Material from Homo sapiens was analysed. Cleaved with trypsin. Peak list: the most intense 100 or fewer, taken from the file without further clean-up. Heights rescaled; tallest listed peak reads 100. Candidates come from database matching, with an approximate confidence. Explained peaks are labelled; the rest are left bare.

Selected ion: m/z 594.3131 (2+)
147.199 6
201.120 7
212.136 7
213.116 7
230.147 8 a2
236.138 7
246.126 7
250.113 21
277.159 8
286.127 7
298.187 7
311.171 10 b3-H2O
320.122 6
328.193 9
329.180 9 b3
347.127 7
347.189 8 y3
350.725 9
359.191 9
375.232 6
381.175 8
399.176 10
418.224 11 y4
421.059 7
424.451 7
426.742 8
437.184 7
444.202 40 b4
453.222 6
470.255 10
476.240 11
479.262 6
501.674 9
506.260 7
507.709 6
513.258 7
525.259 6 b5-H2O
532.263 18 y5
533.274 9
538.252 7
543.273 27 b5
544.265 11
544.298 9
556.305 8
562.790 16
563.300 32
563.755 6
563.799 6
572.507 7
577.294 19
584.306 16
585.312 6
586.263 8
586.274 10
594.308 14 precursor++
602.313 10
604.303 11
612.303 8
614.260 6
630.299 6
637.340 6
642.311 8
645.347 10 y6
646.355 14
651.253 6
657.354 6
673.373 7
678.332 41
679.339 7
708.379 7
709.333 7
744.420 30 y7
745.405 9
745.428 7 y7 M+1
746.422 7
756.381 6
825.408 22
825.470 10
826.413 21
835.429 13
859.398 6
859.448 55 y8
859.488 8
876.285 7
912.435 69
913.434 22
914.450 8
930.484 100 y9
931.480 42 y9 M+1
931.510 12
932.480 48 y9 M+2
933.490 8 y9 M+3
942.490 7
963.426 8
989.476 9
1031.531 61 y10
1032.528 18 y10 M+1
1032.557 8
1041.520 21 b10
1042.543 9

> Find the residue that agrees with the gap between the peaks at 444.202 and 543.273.
The interval measures 99.071 and matches valine (V), residue mass 99.068.

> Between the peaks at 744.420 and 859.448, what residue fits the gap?
A gap of 115.028 fits aspartate (D), residue mass 115.027.

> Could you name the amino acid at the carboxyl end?
Residue: lysine (K).

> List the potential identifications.
(cam)-VTADVINAAEK, probability 90%

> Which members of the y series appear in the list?
y3, y4, y5, y6, y7, y8, y9 and y10.

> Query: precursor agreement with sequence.
The expected m/z is 594.3170, making the error -6.5 ppm.

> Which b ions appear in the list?
b3, b4, b5 and b10.

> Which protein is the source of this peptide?
D-3-phosphoglycerate dehydrogenase (PHGDH, O43175), residues 59 to 69.